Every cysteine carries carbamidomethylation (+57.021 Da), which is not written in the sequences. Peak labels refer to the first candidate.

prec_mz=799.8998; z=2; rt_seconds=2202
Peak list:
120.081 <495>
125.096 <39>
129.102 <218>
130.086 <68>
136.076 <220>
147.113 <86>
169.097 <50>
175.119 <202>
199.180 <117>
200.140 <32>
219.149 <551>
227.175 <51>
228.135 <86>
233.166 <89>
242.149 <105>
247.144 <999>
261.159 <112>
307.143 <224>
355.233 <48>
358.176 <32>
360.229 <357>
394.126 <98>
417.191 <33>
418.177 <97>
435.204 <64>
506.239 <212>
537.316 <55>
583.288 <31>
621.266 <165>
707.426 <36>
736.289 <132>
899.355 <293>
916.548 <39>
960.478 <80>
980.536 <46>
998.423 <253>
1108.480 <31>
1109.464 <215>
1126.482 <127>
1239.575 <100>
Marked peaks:
m/z 120.081: imm(F)
m/z 129.102: y1-H2O+
m/z 130.086: y1-NH3+
m/z 136.076: imm(Y)
m/z 147.113: y1+
m/z 199.180: int LI-CO
m/z 200.140: int QV-CO
m/z 219.149: a2+
m/z 227.175: int LI
m/z 228.135: int QV
m/z 233.166: int FL-CO
m/z 242.149: int IQ
m/z 247.144: b2+
m/z 261.159: int FL
m/z 307.143: y2+
m/z 355.233: int LIQ
m/z 360.229: b3+
m/z 394.126: int YDD
m/z 417.191: y3-H2O+
m/z 418.177: y3-NH3+
m/z 435.204: y3+
m/z 506.239: y4+
m/z 621.266: y5+
m/z 736.289: y6+
m/z 899.355: y7+
m/z 998.423: y8+
m/z 1108.480: y9-H2O+
m/z 1109.464: y9-NH3+
m/z 1126.482: y9+
m/z 1239.575: y10+
Peptide: VFLIQVYDDAQCK, 99%
Theoretical neutral mass: 1597.7810 Da
Backbone bonds with an ion: 11 of 12
Organism: Leishmania mexicana
Neutral mass: 1597.785 Da
Residues whose order the peaks leave open: V1-F2

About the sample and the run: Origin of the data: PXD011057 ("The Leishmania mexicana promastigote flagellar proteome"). Taxon: Leishmania mexicana MHOM/GT/2001/U1103. The sample: run type: fraction series; time: promastigote stage; material: deflagellated cell bodies; extract: detergent-soluble (1% octylglucoside supernatant); fraction: gel slice 3. Proteolysis: trypsin. MS/MS acquired on Q Exactive.